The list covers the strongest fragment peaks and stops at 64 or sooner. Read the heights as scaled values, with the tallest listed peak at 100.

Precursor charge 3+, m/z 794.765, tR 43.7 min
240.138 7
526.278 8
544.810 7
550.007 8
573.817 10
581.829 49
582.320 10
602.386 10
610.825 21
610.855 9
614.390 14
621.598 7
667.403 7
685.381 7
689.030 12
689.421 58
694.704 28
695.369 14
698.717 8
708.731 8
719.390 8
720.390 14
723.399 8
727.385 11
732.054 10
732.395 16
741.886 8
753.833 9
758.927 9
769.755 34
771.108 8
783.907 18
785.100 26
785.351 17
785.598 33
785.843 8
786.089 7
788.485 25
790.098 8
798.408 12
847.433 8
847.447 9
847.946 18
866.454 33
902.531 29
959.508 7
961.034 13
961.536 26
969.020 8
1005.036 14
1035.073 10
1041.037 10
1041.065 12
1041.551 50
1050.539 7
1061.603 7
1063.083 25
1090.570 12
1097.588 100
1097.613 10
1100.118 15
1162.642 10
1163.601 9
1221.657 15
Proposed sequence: SVAGFTRFPSLGPYNVSKTALLG (99%)
Chemical formula: C110H172N28O31; Matched intensity: 45%; From protein: Dehydrogenase/reductase SDR family member 4 (Dhrs4, Q99LB2); Location: 170-192
Fragment assignments:
240.138 7 b3-H2O
526.278 8 ?
544.810 7 ?
550.007 8 ?
573.817 10 ?
581.829 49 y11^2
582.320 10 b11^2
602.386 10 y6
610.825 21 b12^2
610.855 9 ?
614.390 14 ?
621.598 7 ?
667.403 7 ?
685.381 7 ?
689.030 12 ?
689.421 58 y7
694.704 28 ?
695.369 14 ?
698.717 8 ?
708.731 8 ?
719.390 8 b7
720.390 14 ?
723.399 8 ?
727.385 11 ?
732.054 10 ?
732.395 16 ?
741.886 8 ?
753.833 9 ?
758.927 9 y15^2
769.755 34 ?
771.108 8 ?
783.907 18 ?
785.100 26 ?
785.351 17 ?
785.598 33 ?
785.843 8 ?
786.089 7 ?
788.485 25 y8
790.098 8 ?
798.408 12 ?
847.433 8 b16^2
847.447 9 ?
847.946 18 ?
866.454 33 b8
902.531 29 y9
959.508 7 ?
961.034 13 y18^2
961.536 26 y18^2 isotope
969.020 8 ?
1005.036 14 ?
1035.073 10 ?
1041.037 10 b20^2
1041.065 12 ?
1041.551 50 ?
1050.539 7 b10
1061.603 7 ?
1063.083 25 y20^2
1090.570 12 ?
1097.588 100 b21^2
1097.613 10 ?
1100.118 15 ?
1162.642 10 y11
1163.601 9 b11
1221.657 15 ?

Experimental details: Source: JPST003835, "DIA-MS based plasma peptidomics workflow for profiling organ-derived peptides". The sample was obtained from Mus musculus. Sample conditions: material: liver; extract: endogenous peptide extract. The peptides were measured without protease digestion. Data acquired on timsTOF HT.